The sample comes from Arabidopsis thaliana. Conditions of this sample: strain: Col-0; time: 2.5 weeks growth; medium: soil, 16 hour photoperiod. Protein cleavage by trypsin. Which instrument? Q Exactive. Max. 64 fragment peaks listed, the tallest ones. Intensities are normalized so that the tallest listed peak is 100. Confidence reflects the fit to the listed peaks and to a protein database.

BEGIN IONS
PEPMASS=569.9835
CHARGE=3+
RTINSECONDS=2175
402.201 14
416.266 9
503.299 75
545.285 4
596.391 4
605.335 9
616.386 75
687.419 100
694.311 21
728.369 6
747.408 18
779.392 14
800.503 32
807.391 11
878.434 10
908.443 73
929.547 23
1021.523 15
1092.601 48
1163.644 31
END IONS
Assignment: TLSDKAYEIALSQIR, secure, 99%
PTMs: none | Calculated monoisotopic mass: 1706.9203 Da | Precursor mass error: +4.9 ppm | Matched intensity: 90% | Neutral mass: 1706.929 Da | Order not fixed by the main ion series: T1-L2, S3-K5, Q13-R15
Fragment matches: {"internal SDKA": 402.201, "y3+": 416.266, "y4+": 503.299, "b5+": 545.285, "y5+": 616.386, "y6+": 687.419, "y13++": 747.408, "b7+": 779.392, "y7+": 800.503, "b8+": 908.443, "y8+": 929.547, "b9+": 1021.523, "y9+": 1092.601, "y10+": 1163.644}